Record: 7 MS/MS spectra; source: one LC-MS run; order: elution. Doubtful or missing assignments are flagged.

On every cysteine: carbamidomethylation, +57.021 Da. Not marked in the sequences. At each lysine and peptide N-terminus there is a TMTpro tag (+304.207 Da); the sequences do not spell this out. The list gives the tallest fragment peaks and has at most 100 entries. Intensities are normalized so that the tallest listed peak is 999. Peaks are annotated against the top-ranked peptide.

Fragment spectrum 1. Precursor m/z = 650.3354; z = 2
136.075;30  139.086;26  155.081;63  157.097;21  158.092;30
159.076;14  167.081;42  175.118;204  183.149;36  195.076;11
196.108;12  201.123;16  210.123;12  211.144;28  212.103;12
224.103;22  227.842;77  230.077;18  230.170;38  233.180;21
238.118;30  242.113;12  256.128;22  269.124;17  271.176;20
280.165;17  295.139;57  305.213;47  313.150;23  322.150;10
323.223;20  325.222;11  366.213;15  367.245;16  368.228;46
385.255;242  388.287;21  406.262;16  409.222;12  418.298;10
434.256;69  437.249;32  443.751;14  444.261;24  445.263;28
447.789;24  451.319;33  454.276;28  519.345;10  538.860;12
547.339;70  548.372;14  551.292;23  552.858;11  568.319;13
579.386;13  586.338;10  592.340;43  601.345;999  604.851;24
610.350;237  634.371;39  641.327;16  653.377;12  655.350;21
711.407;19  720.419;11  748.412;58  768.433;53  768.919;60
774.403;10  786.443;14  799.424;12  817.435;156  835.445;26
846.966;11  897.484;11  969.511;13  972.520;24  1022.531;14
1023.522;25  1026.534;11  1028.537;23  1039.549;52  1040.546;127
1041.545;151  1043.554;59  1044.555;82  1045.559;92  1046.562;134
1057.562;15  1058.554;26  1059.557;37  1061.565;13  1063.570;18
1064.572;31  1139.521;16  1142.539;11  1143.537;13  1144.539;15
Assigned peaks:
ion	m/z
y1+ +R	175.118
y3+ +PL	385.255
b1+ +E	434.256
b2+ +L	547.339
b3+ +S	634.371
b4+ +N	748.412
y1-NH3+	158.092
y2-NH3+	271.176
y3-H2O+	367.245
y3-NH3+	368.228
y4-H3PO4+	454.276
y5-H3PO4+	568.319
y6-H3PO4+	655.350
y7-H3PO4+	768.433
b5-H3PO4+	817.435
a1+	406.262
a2+	519.345
a4+	720.419
precursor-H3PO4++	601.345
precursor-H2O++	641.327
PL-CO internal	183.149
LS internal	201.123
PL internal	211.144
cleaved tag	305.213
Best match: ELSNS(+79.97)PLR
Confidence: 98%
Modifications: phosphorylation on S5
Monoisotopic mass: 1298.6556 Da
Precursor error: +0.5 ppm
Bond coverage: 6 of 7
Species: Homo sapiens

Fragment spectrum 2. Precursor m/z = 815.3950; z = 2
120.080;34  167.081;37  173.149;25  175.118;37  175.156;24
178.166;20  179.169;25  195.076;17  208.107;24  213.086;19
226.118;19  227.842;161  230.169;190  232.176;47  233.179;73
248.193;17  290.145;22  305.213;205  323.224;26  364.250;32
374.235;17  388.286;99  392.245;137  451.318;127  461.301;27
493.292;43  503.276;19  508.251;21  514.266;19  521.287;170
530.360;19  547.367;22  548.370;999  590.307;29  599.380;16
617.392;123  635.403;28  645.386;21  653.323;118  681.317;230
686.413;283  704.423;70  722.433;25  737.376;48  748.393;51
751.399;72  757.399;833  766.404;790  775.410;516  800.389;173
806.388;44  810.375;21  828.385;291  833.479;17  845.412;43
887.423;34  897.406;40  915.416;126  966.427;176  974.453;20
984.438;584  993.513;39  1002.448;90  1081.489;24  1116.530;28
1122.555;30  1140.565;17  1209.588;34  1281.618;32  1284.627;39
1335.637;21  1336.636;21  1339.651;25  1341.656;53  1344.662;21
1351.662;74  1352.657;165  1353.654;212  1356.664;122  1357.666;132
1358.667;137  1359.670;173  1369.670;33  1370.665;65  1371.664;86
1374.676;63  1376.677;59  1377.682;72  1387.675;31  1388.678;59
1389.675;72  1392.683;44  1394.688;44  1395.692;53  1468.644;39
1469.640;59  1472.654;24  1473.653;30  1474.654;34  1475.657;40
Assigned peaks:
ion	m/z
y1+ +K	451.318
y2+ +P	548.370
b1+ +S	392.245
b2+ +E	521.287
b3+ +C	681.317
b4+ +F	828.385
b5+ +S	915.416
y2-H2O+	530.360
y3-H3PO4+	617.392
y4-H3PO4+	704.423
y7-H3PO4+	1140.565
b2-H2O+	503.276
b4-H2O+	810.375
b5-H2O+	897.406
b6-H3PO4+	984.438
b7-H3PO4+	1081.489
a1+	364.250
a2+	493.292
a3+	653.323
a4+	800.389
a5+	887.423
precursor-H3PO4++	766.404
precursor-H2O++	806.388
imm(F)	120.080
cleaved tag	305.213
Best match: SECFSS(+79.97)PK
Confidence: 95%
Modifications: phosphorylation on S6
Monoisotopic mass: 1628.7767 Da
Precursor error: -0.7 ppm
Bond coverage: 7 of 7
Species: Homo sapiens

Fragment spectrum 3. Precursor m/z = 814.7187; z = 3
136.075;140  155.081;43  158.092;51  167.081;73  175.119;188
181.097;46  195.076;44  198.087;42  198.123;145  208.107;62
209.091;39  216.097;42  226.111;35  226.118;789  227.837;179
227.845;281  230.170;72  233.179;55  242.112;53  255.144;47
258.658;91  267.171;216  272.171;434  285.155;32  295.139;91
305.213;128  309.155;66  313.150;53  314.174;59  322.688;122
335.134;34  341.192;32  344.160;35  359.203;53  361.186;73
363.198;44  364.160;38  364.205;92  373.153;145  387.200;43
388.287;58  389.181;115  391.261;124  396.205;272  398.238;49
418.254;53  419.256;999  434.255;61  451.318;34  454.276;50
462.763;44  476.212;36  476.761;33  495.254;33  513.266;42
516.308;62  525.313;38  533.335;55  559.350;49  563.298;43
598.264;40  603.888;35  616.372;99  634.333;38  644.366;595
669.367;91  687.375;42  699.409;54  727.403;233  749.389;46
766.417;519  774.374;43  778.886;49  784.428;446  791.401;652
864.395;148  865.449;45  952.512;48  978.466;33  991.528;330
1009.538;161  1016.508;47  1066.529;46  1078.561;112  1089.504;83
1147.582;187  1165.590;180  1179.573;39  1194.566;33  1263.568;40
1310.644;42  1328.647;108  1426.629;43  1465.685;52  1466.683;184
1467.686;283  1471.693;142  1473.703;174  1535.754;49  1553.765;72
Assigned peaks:
ion	m/z
y1+ +R	175.119
y2+ +P	272.171
y8+	864.395
y10+ +PQ	1089.504
y12+ +SS	1263.568
y13+ +Y	1426.629
b1+ +N	419.256
b2+ +P	516.308
b3+ +Q	644.366
b4+ +M(+15.99)	791.401
b6+ +PQ	1016.508
b7+ +Y	1179.573
y1-NH3+	158.092
y2-NH3+	255.144
y3-H3PO4+	341.192
y4-H3PO4+	454.276
y5-H3PO4+	525.313
y7-H3PO4+	669.367
y8-H3PO4+	766.417
y10-H3PO4+	991.528
y11-H3PO4+	1078.561
y12-H3PO4+	1165.590
y13-H3PO4+	1328.647
y15-H3PO4+	1553.765
b4-CH4SO+	727.403
b4-NH3+	774.374
b6-CH4SO+	952.512
a1+	391.261
a3+	616.372
PG internal	155.081
GSA-H2O internal	198.087
PQ-CO internal	198.123
GSA internal	216.097
PQ internal	226.118
PGS internal	242.112
SPQ-H2O internal	295.139
SPQ internal	313.150
PQM(+15.99) internal	373.153
PQY internal	389.181
PQYS internal	476.212
PQM(+15.99)PQ internal	598.264
imm(Y)	136.075
cleaved tag	305.213
Best match: NPQM(+15.99)PQYSSPQPGSALS(+79.97)PR
Confidence: 90%
Runners-up: NPQM(+15.99)PQYSSPQPGS(+79.97)ALSPR - 5%
Same sequence; the site is what is uncertain.
Modifications: oxidation on M4 and phosphorylation on S17
Monoisotopic mass: 2441.1371 Da
Precursor error: -1.2 ppm
Bond coverage: 10 of 18
Species: Homo sapiens

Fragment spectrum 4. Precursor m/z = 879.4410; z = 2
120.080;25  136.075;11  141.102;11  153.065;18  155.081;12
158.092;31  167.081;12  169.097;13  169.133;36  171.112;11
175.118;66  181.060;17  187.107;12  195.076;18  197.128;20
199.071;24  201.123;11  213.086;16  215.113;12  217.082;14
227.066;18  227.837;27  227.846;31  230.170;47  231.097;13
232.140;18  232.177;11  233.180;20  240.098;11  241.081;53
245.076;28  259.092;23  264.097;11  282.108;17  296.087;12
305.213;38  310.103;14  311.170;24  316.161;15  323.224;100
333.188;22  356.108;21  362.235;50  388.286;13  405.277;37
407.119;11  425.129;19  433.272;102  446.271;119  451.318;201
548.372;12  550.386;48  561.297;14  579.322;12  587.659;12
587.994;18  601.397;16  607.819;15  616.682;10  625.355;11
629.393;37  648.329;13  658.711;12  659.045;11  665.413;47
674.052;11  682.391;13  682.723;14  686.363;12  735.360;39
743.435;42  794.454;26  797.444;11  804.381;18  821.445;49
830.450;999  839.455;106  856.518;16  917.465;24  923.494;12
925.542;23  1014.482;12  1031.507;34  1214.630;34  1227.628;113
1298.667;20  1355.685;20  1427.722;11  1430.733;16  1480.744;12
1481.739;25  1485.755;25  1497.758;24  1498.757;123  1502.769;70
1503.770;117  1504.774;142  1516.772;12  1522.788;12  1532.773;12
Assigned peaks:
ion	m/z
y1+ +R	175.118
y2+ +G	232.140
y3+ +T	333.188
y4+ +L	446.271
y5+ +D	561.297
y6+ +S	648.329
y7+ +S	735.360
b1+ +G	362.235
b2+ +A	433.272
b4+ +PV	629.393
b5+ +N	743.435
b6+ +I	856.518
y1-NH3+	158.092
y2-NH3+	215.113
y3-NH3+	316.161
y8-H3PO4+	804.381
y9-H3PO4+	917.465
y10-H3PO4+	1031.507
y12-H3PO4+	1227.628
y13-H3PO4+	1298.667
b7-H3PO4+	925.542
b10-H3PO4+	1214.630
a2+	405.277
a4+	601.397
precursor-H3PO4++	830.450
AP-CO internal	141.102
AP internal	169.097
PV-CO internal	169.133
PV internal	197.128
PVN internal	311.170
cleaved tag	305.213
Best match: GAPVNIS(+79.97)SSDLTGR
Confidence: 95%
Modifications: phosphorylation on S7
Monoisotopic mass: 1756.8681 Da
Precursor error: -0.4 ppm
Bond coverage: 12 of 13
Species: Homo sapiens

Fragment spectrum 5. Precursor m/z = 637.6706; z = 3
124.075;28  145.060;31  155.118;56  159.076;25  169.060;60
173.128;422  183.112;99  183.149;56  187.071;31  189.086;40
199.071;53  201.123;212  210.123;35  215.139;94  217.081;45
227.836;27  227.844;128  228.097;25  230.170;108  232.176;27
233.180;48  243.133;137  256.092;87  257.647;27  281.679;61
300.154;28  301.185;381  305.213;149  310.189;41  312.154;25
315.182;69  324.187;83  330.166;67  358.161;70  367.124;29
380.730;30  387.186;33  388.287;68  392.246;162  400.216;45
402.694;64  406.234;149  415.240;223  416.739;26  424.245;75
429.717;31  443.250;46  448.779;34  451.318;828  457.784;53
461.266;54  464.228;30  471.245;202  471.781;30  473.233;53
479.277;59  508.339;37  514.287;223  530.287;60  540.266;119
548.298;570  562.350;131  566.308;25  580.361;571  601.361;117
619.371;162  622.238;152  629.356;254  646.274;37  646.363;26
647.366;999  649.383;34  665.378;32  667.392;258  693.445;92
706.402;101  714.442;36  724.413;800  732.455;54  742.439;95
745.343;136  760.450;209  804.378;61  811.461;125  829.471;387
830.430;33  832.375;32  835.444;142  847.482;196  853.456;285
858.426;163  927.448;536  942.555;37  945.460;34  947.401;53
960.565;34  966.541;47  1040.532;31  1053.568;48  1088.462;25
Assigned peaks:
ion	m/z
y1+ +K	451.318
y2+ +E	580.361
y3+ +S	667.392
y4+ +G	724.413
y5+ +E	853.456
y6+ +L	966.541
y7+ +S	1053.568
b1+ +S	392.246
b2+ +S	479.277
b3+ +S(+79.97)	646.274
b4+ +V	745.343
b5+ +L	858.426
b6+ +S	945.460
y2-H2O+	562.350
y2-H2O++	281.679
y3-H2O+	649.383
y4-H2O+	706.402
y5-H2O+	835.444
b2-H2O+	461.266
b3-H3PO4+	548.298
b4-H3PO4+	647.366
b5-H3PO4+	760.450
b6-H3PO4+	847.482
b6-H2O+	927.448
b7-H3PO4+	960.565
b7-H2O+	1040.532
a5+	830.430
GS internal	145.060
EG-CO internal	159.076
EG-H2O internal	169.060
LS-CO internal	173.128
LS-H2O internal	183.112
EG internal	187.071
SE-CO internal	189.086
SE-H2O internal	199.071
LS internal	201.123
LE-CO internal	215.139
SE internal	217.081
LE internal	243.133
LEG internal	300.154
SLE-H2O internal	312.154
SLE internal	330.166
SLEG internal	387.186
LSLE internal	443.250
cleaved tag	305.213
Best match: SSS(+79.97)VLSLEGSEK
Confidence: 95%
Modifications: phosphorylation on S3
Monoisotopic mass: 1909.9895 Da
Precursor error: +0.3 ppm
Bond coverage: 11 of 11
Species: Homo sapiens

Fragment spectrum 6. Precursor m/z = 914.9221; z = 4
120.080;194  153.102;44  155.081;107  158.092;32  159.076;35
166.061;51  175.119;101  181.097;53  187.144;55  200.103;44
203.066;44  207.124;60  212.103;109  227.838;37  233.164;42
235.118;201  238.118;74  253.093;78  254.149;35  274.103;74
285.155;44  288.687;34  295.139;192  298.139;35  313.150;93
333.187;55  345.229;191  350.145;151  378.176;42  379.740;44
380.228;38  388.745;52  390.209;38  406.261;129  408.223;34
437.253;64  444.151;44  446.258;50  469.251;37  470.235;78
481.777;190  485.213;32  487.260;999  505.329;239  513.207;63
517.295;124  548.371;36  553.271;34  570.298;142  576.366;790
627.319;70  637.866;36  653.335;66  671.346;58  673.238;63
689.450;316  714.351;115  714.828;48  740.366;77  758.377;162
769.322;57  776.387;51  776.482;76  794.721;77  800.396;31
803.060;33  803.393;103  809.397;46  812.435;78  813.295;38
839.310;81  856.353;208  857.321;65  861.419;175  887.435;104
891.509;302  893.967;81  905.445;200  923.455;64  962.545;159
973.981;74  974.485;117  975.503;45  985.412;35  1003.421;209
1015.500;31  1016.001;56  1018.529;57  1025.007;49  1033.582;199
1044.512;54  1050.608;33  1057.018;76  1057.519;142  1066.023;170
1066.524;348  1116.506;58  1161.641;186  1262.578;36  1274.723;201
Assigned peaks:
ion	m/z
y1+ +R	175.119
y3+ +GT	333.187
y4+ +G	390.209
y5+ +P	487.260
y7+ +TT(+79.97)	769.322
y8+ +S	856.353
y9+ +F	1003.421
y10+ +L	1116.506
y14++	714.828
b1+ +T	406.261
b2+ +V	505.329
b3+ +A	576.366
b4+ +I	689.450
b5+ +S	776.482
b6+ +D	891.509
b7+ +A	962.545
b8+ +A	1033.582
b9+ +Q	1161.641
b10+ +L	1274.723
b13++ +PHD	812.435
b14++ +Y	893.967
b15++ +C	973.981
y1-NH3+	158.092
y5-H2O+	469.251
y5-NH3+	470.235
y6-H3PO4+	570.298
y7-H3PO4+	671.346
y8-H3PO4+	758.377
y9-H3PO4+	905.445
y9-H2O+	985.412
y10-H3PO4+	1018.529
b16-H2O++	1015.500
b16-NH3++	1016.001
b17-H3PO4++	1066.023
b21-NH3++	1262.578
a3+	548.371
PG internal	155.081
GT internal	159.076
AQ internal	200.103
SD internal	203.066
PH-CO internal	207.124
PGG internal	212.103
PH internal	235.118
HD internal	253.093
SDA internal	274.103
PGGT internal	313.150
PHD internal	350.145
PHDY internal	513.207
PHDYC internal	673.238
imm(F)	120.080
b15++ isotope	974.485
b17-H3PO4++ isotope	1066.524
Best match: TVAISDAAQLPHDYCTT(+79.97)PGGTLFSTT(+79.97)PGGTR
Confidence: 65%
Runners-up: TVAISDAAQLPHDYCT(+79.97)TPGGTLFSTT(+79.97)PGGTR - 30%
Same sequence; the site is what is uncertain.
Species: Homo sapiens

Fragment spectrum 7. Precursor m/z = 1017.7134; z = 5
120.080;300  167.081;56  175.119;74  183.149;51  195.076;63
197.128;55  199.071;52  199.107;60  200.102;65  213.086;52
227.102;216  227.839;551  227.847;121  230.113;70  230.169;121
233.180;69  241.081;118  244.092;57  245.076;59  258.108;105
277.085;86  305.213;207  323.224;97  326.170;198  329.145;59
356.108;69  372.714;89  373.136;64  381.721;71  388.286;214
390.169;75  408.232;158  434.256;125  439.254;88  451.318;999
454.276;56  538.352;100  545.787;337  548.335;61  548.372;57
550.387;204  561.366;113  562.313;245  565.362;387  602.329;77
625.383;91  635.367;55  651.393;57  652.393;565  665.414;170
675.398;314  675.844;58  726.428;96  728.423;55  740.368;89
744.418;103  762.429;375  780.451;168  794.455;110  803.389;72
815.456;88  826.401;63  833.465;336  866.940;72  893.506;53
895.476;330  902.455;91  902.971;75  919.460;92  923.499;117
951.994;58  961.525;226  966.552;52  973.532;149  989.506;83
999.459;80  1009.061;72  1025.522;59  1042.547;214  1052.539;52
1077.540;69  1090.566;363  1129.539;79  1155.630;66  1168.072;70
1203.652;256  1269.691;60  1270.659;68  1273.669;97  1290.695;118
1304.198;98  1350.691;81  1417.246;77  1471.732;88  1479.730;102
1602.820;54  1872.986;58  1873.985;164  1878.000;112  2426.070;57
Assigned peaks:
ion	m/z
y1+ +K	451.318
y2+ +N	565.362
y3+ +S	652.393
y4+ +Q	780.451
y5+ +D	895.476
y6+ +F	1042.547
y7+ +L	1155.630
y8+ +D	1270.659
y16++	1077.540
b1+ +E	434.256
b2+ +Q	562.313
b3+ +L	675.398
b4+ +S	762.429
b5+ +A	833.465
b6+ +Q	961.525
b7+ +E	1090.566
b8+ +L	1203.652
b9+ +M(+15.99)	1350.691
b10+ +E	1479.730
b17++	1269.691
y2-NH3+	548.335
y3-NH3+	635.367
y4-H2O++	381.721
y6-NH3+	1025.522
b4-H2O+	744.418
b5-H2O+	815.456
b18-H3PO4++	1304.198
b20-H3PO4++	1417.246
PE-CO internal	199.107
AQ internal	200.102
PE internal	227.102
TQ internal	230.113
DQ internal	244.092
ED internal	245.076
QE internal	258.108
M(+15.99)E internal	277.085
PEV internal	326.170
AQE internal	329.145
QED internal	373.136
ELM(+15.99) internal	390.169
PEVL internal	439.254
QK internal	561.366
KS(+79.97)PE internal	826.401
imm(F)	120.080
cleaved tag	305.213
Best match: EQLSAQELM(+15.99)ESGLQIQKS(+79.97)PEPEVLSTQEDLFDQSNK
Confidence: 90%
Runners-up: EQLSAQELM(+15.99)ES(+79.97)GLQIQKSPEPEVLSTQEDLFDQSNK - 10%
Same sequence; the site is what is uncertain.
Modifications: oxidation on M9 and phosphorylation on S18
Monoisotopic mass: 5083.5406 Da
Precursor error: -2.0 ppm
Bond coverage: 20 of 35
Species: Homo sapiens

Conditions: The sample derives from Homo sapiens. Cell pellets lysed in guanidine HCl, reduced, alkylated, LysC/trypsin digested, TMTpro 18-plex labelled and pooled; TiO2 phosphopeptide enrichment with flow-through kept; high-pH reversed-phase fractionation; Orbitrap LC-MS/MS with HCD MS2. Proteolysis: trypsin. The spectra were recorded with HCD fragmentation.